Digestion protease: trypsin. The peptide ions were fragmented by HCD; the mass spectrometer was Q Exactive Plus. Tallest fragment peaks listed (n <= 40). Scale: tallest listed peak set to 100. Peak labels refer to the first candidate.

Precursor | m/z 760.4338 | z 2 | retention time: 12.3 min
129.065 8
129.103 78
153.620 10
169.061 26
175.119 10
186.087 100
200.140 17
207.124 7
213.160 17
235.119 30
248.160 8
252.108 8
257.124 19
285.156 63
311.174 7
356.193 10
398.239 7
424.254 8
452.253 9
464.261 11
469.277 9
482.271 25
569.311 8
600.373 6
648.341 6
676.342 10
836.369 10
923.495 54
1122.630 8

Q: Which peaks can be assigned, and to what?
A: 129.10 = y1-H2O, 169.06 = b2-NH3, 186.09 = b2, 200.14 = AK internal, 207.12 = PH-CO internal, 213.16 = VL internal, 235.12 = PH internal, 248.16 = y2, 285.16 = b3, 398.24 = b4, 452.25 = b5-NH3, 464.26 = y4-H2O, 469.28 = b5, 482.27 = y4, 569.31 = y5, 923.50 = y9, 1122.63 = y11

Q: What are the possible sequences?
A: GQVLAKPGSISPHTK
Probability correct: 99%

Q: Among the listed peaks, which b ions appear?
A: b2, b3, b4 and b5.

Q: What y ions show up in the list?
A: y2, y4, y5, y9 and y11.